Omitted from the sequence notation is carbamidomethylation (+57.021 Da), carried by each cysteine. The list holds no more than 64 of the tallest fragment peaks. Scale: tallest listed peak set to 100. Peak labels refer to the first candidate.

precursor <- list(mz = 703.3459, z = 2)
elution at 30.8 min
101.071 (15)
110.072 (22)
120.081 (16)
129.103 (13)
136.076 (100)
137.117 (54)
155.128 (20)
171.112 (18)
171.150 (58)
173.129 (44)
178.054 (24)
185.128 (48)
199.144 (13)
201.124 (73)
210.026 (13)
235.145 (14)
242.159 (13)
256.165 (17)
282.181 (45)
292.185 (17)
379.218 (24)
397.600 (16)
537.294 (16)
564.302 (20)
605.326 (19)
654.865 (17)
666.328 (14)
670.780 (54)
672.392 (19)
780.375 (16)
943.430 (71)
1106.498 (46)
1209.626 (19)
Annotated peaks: y1 +K(+8) (155.128); y2 +H (292.185); y3 +S (379.218); y5 +AS (537.294); y6 +E (666.328); y7 +N (780.375); y8 +Y (943.430); y9 +Y (1106.498); b2 +IS (201.124); y1-H2O (137.117); b3-H2O (282.181); a2 (173.129); imm(H) (110.072); imm(Y) (136.076)
Peptide call: ISVYYNEASSHK(+8) 0.99
Elemental formula: C56[13C]6H92N14[15N]2O21; Theoretical neutral mass: 1404.6765 Da; Explained intensity: 57%; Bonds covered: 9 of 11; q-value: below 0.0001; From protein: Tubulin beta-3 chain (TUBB3, Q13509); Location: 47-58

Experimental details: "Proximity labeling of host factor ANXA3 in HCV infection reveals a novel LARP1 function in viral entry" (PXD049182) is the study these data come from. The digest was prepared with trypsin. Fragmentation by HCD; spectra measured on Q Exactive.